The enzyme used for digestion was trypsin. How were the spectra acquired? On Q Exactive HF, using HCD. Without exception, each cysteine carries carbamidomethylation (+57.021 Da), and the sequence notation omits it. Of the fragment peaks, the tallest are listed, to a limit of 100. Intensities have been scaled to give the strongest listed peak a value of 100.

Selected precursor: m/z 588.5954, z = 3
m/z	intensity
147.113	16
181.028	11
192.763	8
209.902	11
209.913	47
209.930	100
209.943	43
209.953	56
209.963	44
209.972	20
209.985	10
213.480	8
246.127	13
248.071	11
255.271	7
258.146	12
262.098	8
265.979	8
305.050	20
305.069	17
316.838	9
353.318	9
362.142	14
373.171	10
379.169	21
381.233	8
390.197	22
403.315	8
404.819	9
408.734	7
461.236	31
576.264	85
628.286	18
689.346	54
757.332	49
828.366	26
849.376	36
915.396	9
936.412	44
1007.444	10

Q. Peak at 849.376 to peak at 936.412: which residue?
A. The distance between the peaks is 87.036, which fits the residue mass of serine (S), 87.032.

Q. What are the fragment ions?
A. 147.11 -> y1, 390.20 -> y3, 461.24 -> y4, 576.26 -> y5, 689.35 -> y6, 849.38 -> y7, 936.41 -> y8, 1007.44 -> y9, 628.29 -> b5, 757.33 -> b6, 379.17 -> b6++, 828.37 -> b7, 915.40 -> b8, 258.15 -> y2-H2O, 373.17 -> y3-NH3, 248.07 -> int(SC)

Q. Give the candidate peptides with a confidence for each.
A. {"KPCQNEASCIDANEK": 0.99}